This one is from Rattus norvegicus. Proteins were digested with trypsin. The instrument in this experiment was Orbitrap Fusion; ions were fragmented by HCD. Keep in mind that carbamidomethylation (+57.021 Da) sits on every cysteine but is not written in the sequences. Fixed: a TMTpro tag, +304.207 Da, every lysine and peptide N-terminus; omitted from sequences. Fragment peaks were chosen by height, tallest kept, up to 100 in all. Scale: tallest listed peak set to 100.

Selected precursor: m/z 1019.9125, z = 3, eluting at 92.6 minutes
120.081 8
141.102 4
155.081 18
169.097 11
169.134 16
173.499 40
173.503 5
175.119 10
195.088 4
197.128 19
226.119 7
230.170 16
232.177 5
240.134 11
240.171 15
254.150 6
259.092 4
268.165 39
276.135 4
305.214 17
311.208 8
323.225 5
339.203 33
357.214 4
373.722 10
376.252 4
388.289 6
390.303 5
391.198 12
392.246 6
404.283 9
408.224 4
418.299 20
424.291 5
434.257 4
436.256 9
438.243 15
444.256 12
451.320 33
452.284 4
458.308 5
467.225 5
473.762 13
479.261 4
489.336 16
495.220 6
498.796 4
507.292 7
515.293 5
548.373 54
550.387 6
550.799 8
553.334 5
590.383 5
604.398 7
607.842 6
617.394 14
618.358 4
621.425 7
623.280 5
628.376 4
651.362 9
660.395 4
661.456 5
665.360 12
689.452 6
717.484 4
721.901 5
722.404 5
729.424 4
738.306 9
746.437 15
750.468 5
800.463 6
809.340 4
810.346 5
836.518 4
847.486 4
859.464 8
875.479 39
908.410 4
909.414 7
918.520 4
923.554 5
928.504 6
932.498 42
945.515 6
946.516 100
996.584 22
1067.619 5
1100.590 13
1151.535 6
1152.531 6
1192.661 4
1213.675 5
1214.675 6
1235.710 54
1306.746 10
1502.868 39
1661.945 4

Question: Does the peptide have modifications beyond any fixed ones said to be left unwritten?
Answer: None to report.

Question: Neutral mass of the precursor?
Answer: The value is 3056.716 Da, the product of (m/z − 1.00728) and 3.

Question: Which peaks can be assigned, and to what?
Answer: y1 +R at 175.119 | y4 +PAT at 444.256 | y5 +A at 515.293 | y6 +L at 628.376 | y7 +T at 729.424 | y8 +A at 800.463 | y10 +PV at 996.584 | y10++ at 498.796 | y11 +A at 1067.619 | y13 +PA at 1235.710 | y13++ at 618.358 | y14 +A at 1306.746 | y16 +PV at 1502.868 | b1 +L at 418.299 | b2 +A at 489.336 | b3 +Q at 617.394 | b4 +E at 746.437 | b5 +E at 875.479 | b6 +A at 946.516 | b8 +PG at 1100.590 | b9 +L at 1213.675 | b6-H2O at 928.504 | a1 at 390.303 | a5 at 847.486 | a6 at 918.520 | int. APG at 226.119 | int. APA at 240.134 | int. PGL at 268.165 | int. APGL at 339.203 | int. ATLA at 357.214 | int. PVAPA at 436.256 | int. PGLAL at 452.284 | int. PVAPAA at 507.292 | int. PVATLA at 553.334 | tag ion at 305.214 | b9 isotope at 1214.675

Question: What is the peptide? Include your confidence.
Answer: LAQEEAPGLALSAPVAPAAPVATLAPATR - 0.99

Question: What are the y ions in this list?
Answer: y1, y4, y5, y6, y7, y8, y10, y11, y13, y14 and y16.